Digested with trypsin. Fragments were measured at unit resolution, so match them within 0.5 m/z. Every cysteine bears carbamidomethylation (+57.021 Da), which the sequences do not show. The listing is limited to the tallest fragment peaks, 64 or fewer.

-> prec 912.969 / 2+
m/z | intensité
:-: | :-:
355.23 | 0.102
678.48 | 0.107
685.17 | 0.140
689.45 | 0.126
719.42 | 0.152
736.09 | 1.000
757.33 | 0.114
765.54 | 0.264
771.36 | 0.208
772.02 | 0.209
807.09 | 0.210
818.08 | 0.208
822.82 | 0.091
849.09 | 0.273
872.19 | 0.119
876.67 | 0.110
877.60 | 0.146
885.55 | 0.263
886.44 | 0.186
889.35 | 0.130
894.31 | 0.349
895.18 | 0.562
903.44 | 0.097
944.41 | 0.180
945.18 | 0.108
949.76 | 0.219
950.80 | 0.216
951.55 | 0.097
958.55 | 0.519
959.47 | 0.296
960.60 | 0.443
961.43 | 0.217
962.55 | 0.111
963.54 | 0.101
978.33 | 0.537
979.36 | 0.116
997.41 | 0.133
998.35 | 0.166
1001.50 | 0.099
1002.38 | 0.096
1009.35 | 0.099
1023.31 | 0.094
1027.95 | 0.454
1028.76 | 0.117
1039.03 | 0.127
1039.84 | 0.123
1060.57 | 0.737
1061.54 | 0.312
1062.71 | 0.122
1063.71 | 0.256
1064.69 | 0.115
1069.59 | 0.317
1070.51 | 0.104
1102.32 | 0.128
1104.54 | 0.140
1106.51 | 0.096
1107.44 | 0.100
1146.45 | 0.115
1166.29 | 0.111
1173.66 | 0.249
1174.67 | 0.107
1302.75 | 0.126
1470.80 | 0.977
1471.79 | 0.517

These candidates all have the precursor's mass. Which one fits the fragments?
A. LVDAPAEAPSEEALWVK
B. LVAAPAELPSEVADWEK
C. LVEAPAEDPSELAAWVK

Selected: B, LVAAPAELPSEVADWEK. The matched b and y ions number 3 for A, 12 for B and 3 for C.

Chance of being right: 99%
Identified fragments:
ion	m/z
y8	963.54
y9 +P	1060.57
y10 +L	1173.66
y11 +E	1302.75
y13 +PA	1470.80
y13^2	736.09
y15^2 +AA	807.09
b4	355.23
b8	765.54
b10 +PS	949.76
y9 iso1	1061.54
y10 iso1	1174.67
y13 iso1	1471.79